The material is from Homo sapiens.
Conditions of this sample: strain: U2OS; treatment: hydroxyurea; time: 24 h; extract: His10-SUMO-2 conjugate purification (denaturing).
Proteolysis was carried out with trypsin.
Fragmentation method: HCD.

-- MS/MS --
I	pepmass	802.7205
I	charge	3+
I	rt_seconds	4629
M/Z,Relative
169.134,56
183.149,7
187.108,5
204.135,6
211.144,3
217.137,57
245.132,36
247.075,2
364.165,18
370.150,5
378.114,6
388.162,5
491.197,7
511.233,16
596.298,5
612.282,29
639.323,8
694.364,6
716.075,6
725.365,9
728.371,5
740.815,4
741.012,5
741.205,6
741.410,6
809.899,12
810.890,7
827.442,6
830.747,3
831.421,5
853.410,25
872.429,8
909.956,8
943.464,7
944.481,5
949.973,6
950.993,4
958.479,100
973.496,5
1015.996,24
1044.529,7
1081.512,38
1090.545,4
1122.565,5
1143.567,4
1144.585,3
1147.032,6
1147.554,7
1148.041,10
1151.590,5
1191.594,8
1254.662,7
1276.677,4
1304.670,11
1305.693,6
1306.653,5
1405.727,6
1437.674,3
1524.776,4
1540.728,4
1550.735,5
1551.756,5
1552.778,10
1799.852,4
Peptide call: LMMDPLSGQNRGYAFITFC(+57.02)GK [0.99]
Theoretical neutral mass: 2405.1330 Da
Precursor mass error: +2.8 ppm
Explained intensity: 61%
Bond coverage: 14 of 20
Protein's organism: Homo sapiens
Precursor neutral mass: 2405.140 Da
Stretches of unproven order: G8-Y13, G20-K21
Ion assignments: 204.135: y(2); 364.165: y(3); 511.233: y(4); 612.282: y(5); 725.365: y(6); 872.429: y(7); 943.464: y(8); 809.899: y(14)^2; 853.410: y(15)^2; 909.956: y(16)^2; 958.479: y(17)^2; 1015.996: y(18)^2; 1081.512: y(19)^2; 1147.032: y(20)^2; 245.132: b(2); 491.197: b(4); 187.108: y(2)-NH3; 949.973: y(17)-NH3^2; 217.137: a(2); 183.149: int(PL-CO); 211.144: int(PL); 247.075: int(MD); 378.114: int(MMD)